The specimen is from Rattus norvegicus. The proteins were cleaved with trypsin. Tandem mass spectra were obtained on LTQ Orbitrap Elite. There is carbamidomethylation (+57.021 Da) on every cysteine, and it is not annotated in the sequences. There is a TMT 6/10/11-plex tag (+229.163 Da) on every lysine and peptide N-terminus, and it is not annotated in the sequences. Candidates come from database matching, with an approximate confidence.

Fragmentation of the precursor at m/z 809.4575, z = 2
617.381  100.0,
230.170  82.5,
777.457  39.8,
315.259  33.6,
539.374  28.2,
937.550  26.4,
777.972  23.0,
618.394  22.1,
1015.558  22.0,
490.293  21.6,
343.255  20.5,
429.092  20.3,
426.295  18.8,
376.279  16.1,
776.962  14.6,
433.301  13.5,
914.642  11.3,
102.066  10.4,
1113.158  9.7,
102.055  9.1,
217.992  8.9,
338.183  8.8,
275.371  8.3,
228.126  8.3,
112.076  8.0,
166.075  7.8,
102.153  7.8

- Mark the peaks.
  376.279 y1; 433.301 y2; 617.381 y4; 1015.558 y7; 343.255 b1; 490.293 b2; 426.295 b2-CH4SO; 315.259 a1; 230.170 tag ion

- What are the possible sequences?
  IM(ox)LPWDPSGK (firm, 99%)

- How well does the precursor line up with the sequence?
  Referenced to the computed m/z of 809.4574, the error is +0.2 ppm.